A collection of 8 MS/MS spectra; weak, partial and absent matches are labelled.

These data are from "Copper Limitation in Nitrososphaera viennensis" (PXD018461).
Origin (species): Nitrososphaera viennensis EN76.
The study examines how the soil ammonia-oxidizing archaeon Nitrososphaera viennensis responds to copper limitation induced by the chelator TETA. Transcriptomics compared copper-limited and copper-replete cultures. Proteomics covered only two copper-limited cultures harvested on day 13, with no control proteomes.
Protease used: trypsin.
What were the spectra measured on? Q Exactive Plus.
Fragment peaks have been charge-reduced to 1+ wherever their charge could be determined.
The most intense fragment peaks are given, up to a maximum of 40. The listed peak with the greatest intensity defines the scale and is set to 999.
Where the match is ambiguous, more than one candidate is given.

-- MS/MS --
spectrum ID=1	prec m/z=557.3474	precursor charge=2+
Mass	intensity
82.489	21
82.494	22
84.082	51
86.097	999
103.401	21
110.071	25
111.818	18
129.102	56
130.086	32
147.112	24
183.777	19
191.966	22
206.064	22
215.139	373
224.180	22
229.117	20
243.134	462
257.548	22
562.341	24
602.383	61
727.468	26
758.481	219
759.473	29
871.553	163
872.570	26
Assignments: 147.11 (y1), 602.38 (y6), 758.48 (y8), 871.55 (y9), 243.13 (b2), 129.10 (y1-H2O), 130.09 (y1-NH3), 215.14 (a2), 84.08 (imm K-NH3), 86.10 (imm L/I)
Shortlist:
* IEIGVIASLAK | fairly confident
Modified residues: none
Theoretical neutral mass: 1112.6805 Da
Order taken from the database: I1-E2, G4-V5, I6-A10

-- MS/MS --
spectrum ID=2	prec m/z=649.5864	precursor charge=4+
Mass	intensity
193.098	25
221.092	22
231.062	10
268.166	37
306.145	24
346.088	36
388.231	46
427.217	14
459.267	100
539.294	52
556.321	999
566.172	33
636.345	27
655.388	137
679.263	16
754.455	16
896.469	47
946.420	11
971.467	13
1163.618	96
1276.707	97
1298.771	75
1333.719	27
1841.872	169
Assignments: 388.23 (y3), 459.27 (y4), 556.32 (y5), 655.39 (y6), 754.46 (y7), 636.35 (b6), 896.47 (b8), 1163.62 (b11), 1276.71 (b12), 1333.72 (b13), 1841.87 (b17), 539.29 (y5-NH3), 193.10 (internal GY-CO), 221.09 (internal GY), 231.06 (internal DD), 268.17 (internal PGI), 346.09 (internal DDD)
Shortlist:
* LKAGEHPYPGIIGYDDDVVPAVNR | fairly confident
Modified residues: none
Theoretical neutral mass: 2594.3129 Da
Order taken from the database: L1-H6, P7-Y8, P9-I11, Y14-D17, V22-R24

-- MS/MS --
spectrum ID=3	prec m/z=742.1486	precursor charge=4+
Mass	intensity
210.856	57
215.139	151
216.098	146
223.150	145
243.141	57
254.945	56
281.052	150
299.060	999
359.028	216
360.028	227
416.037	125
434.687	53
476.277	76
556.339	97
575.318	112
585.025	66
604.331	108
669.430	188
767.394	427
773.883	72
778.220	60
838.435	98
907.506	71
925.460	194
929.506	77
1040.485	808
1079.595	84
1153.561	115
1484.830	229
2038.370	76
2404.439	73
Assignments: 476.28 (y4), 604.33 (y5), 767.39 (y6), 838.44 (y7), 925.46 (y8), 1040.49 (y9), 1153.56 (y10), 215.14 (b2), 556.34 (b5), 669.43 (b6), 1484.83 (b13), 216.10 (internal SQ)
Shortlist:
* TINKVLSQKETELISQIDSAYQESLK | fairly confident
Modified residues: none
Theoretical neutral mass: 2964.5655 Da
Order taken from the database: T1-I2, N3-V5, S7-L13, I14-Q16, E23-K26

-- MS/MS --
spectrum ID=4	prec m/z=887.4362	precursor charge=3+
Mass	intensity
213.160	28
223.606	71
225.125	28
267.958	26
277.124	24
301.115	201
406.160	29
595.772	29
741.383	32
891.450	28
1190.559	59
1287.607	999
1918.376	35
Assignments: 1190.56 (y10), 595.77 (y10^2+), 1287.61 (y11), 301.12 (b3), 741.38 (b7), 213.16 (internal IV), 406.16 (internal FEE)
Shortlist:
* GQDVEIVFEEKVPPAMEDLMIDR | tentative

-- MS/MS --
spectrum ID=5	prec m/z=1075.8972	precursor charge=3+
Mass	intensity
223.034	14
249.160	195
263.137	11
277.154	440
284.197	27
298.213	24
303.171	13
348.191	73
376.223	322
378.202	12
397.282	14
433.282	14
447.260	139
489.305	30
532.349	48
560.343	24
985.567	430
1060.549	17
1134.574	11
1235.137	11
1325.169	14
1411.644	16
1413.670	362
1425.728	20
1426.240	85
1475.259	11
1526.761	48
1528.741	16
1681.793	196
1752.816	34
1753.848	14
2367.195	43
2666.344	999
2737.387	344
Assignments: 985.57 (y9), 2367.20 (y21), 2666.34 (y24), 2737.39 (y25), 1425.73 (y26^2+), 1475.26 (y27^2+), 277.15 (b2), 376.22 (b3), 489.31 (b4), 560.34 (b5), 1325.17 (y24-NH3^2+), 249.16 (a2), 532.35 (a5), 263.14 (internal YV), 284.20 (internal VIA), 298.21 (internal AII), 447.26 (internal YVIA)
Shortlist:
* LYVIAPTTTFFEGSSIRQNDPSAIILSER | tentative

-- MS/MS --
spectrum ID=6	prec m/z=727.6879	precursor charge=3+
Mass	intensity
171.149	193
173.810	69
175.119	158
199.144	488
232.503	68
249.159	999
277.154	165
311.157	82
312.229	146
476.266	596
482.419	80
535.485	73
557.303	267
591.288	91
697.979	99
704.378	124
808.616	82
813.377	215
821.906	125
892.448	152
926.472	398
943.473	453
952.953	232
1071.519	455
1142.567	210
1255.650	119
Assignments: 175.12 (y1), 476.27 (y4), 591.29 (y5), 704.38 (y6), 892.45 (y8), 821.91 (y15^2+), 952.95 (y17^2+), 277.15 (b2), 249.16 (a2)
Shortlist:
* YLFDNRHGTGQSTLDGIMR | fairly confident
Modified residues: none
Theoretical neutral mass: 2180.0433 Da
Order taken from the database: Y1-L2, F3-D4, N5-Q11, S12-T13, G16-M18

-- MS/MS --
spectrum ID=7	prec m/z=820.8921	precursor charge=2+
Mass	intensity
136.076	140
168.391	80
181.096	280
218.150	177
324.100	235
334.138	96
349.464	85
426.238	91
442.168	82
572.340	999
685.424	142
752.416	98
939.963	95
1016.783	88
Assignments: 218.15 (y2), 572.34 (y5), 685.42 (y6), 324.10 (b2), 136.08 (imm Y)
Shortlist:
* YC[Carbamidomethyl]TSC[Carbamidomethyl]GVQIPKEAK | fairly confident
Modified residues: carbamidomethylation on C2 and carbamidomethylation on C5
Theoretical neutral mass: 1639.7698 Da
Order taken from the database: Y1-C2, T3-Q8, P10-E12, A13-K14

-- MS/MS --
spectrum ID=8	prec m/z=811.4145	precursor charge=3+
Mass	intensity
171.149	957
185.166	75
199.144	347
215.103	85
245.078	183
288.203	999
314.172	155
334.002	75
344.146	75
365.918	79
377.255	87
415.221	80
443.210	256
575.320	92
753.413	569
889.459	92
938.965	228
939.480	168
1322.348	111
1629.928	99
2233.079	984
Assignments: 288.20 (y2), 753.41 (y6), 938.97 (y17^2+), 199.14 (b2), 314.17 (b3), 443.21 (b4), 171.15 (a2), 415.22 (a4), 215.10 (internal VD), 245.08 (internal DE), 344.15 (internal VDE)
Shortlist:
* VVDEITSAVLTASMFDHGRDIR | fairly confident
Modified residues: none
Theoretical neutral mass: 2431.2166 Da
Order taken from the database: T6-D16, H17-D20, I21-R22